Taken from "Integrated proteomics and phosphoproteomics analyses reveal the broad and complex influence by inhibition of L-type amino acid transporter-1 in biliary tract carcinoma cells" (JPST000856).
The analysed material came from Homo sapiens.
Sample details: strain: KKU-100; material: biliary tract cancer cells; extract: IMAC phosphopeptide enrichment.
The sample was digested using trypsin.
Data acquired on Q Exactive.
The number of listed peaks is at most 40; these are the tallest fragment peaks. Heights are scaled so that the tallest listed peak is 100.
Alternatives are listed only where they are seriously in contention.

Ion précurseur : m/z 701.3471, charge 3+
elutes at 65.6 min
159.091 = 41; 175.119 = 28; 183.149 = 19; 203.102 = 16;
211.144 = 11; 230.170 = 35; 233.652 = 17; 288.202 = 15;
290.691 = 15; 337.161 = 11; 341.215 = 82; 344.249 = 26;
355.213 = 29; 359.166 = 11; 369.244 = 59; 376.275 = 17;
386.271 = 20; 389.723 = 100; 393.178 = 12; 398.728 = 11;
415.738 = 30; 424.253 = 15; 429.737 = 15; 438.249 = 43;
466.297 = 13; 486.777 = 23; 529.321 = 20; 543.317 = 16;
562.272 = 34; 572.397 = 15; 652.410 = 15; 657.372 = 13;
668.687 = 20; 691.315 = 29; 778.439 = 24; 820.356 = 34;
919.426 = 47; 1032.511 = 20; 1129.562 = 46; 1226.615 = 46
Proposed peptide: [TMT6plex]-RPPES[Phospho]PPIVEEWNSR
How sure: 99%
Alternatives: nothing close
Mods: a TMT 6/10/11-plex tag on the N-terminus and phosphorylation on S5 | Theoretical neutral mass: 2101.0197 Da | Share of listed intensity explained: 67% | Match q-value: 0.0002 | Precursor neutral mass: 2101.019 Da | Stretches of unproven order: W12-S14
Peak assignments:
b5-H3PO4(2+)	389.72
y7	919.43
y9	1129.56
y10	1226.62
b6-H3PO4(2+)	438.25
Imm-W	159.09
whole tag	230.17
y6	820.36
y4	562.27
y5	691.32
b4(2+)	355.21
y1	175.12
b5-H3PO4	778.44
b7-H3PO4(2+)	486.78
b1	386.27
prec-H3PO4(3+)	668.69
y8	1032.51
internal-PI-CO	183.15
b2-NH3(2+)	233.65
b8-H3PO4(2+)	543.32
b3(2+)	290.69
b2-NH3	466.30
b10-H3PO4(2+)	657.37
internal-PI	211.14
y3-NH3	359.17